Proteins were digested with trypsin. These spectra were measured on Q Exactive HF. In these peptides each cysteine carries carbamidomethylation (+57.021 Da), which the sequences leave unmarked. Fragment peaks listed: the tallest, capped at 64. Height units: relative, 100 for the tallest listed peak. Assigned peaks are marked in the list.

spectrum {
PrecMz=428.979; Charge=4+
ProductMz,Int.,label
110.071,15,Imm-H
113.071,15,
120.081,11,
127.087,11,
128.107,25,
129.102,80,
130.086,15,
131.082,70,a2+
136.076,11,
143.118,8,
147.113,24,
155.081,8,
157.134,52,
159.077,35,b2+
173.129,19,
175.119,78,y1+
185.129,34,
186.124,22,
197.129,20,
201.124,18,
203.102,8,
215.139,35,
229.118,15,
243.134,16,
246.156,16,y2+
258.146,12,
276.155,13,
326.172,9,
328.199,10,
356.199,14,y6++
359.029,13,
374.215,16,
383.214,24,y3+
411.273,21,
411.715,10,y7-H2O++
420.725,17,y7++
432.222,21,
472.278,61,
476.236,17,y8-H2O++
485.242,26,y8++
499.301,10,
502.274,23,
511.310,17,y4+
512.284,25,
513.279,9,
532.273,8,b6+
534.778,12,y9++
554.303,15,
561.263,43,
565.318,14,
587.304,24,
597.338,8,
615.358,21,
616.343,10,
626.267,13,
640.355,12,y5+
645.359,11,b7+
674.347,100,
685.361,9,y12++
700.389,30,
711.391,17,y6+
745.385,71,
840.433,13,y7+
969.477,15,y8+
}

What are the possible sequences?
#1 SAGKTSLVEEAEKHAR - very strong

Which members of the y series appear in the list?
y1, y2, y3, y4, y5, y6, y7, y8, y9 and y12.

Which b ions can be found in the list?
b2, b6 and b7.

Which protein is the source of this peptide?
Laminin subunit alpha-3 (LAMA3, Q16787), residues 2132 to 2147.